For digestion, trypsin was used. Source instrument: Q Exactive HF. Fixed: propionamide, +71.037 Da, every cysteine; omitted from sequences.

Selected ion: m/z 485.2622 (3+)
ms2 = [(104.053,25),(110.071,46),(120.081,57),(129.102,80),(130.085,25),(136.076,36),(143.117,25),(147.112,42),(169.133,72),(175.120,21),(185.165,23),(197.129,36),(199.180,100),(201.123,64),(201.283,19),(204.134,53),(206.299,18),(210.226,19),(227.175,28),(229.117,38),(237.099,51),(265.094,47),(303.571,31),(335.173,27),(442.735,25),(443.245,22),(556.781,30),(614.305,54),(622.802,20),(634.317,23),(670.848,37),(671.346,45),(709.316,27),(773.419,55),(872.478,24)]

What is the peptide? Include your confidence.
1. ILDIDHIDLAMGK [99%]

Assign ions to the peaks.
immonium M = 104.053, immonium H = 110.071, y_1-H2O = 129.102, y_1-NH3 = 130.085, y_1 = 147.112, a_2 = 199.180, y_2 = 204.134, b_2 = 227.175, y_3 = 335.173, y_8++ = 442.735, y_11++ = 614.305, y_6 = 634.317, y_12++ = 670.848, y_12++ isotope = 671.346

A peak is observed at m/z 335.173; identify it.
m/z: 335.173 | Ion: y_3 | Description: the last 3 residues (MGK), charge 1+

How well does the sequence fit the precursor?
Theoretical m/z = 485.2622, thus error = +0.1 ppm.

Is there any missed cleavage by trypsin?
No.

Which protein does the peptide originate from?
Mitochondrial import inner membrane translocase subunit TIM44 (TIMM44, E1B844), residues 371 to 383 (other genes whose proteins hold it: 1).